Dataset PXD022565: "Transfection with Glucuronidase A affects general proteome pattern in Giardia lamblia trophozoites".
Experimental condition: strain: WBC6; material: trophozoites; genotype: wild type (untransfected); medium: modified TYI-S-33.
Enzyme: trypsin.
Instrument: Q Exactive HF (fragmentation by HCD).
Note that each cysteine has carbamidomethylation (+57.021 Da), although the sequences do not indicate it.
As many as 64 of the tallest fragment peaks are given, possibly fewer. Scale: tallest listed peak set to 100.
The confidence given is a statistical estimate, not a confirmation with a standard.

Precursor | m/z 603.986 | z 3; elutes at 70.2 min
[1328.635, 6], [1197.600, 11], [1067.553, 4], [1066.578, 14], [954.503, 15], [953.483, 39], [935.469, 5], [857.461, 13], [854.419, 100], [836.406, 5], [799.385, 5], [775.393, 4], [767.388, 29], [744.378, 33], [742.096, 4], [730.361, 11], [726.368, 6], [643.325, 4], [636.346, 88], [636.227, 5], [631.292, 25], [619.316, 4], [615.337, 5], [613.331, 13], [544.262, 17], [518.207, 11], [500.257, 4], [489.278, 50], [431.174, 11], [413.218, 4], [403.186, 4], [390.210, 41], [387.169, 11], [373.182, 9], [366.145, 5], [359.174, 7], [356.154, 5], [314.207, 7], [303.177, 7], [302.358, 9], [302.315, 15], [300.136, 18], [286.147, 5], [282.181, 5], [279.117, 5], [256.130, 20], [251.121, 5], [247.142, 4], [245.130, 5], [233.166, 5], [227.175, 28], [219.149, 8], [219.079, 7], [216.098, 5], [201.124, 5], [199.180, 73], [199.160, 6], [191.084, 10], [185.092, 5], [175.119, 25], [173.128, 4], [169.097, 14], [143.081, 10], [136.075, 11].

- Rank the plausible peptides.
  LISPAMMLVSMFVSQR [secure]

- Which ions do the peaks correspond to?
  169.097: internal-PA
173.128: internal-IS-CO
175.119: y1
185.092: internal-SP
191.084: internal-SM-CO
199.180: a2
201.124: internal-IS
216.098: internal-SQ
219.079: internal-SM
219.149: internal-FV-CO
227.175: b2
245.130: internal-ML
247.142: internal-FV
251.121: internal-MF-CO
256.130: internal-SPA
279.117: internal-MF
286.147: y2-NH3
300.136: internal-PAM
303.177: y2
314.207: b3
366.145: internal-SMF
373.182: y3-NH3
387.169: internal-SPAM
390.210: y3
431.174: internal-PAMM
489.278: y4
544.262: internal-PAMML
613.331: b6
619.316: y5-NH3
636.346: y5
726.368: b7-H2O
744.378: b7
767.388: y6
836.406: y7-H2O
854.419: y7
857.461: b8
935.469: y8-H2O
953.483: y8
1066.578: y9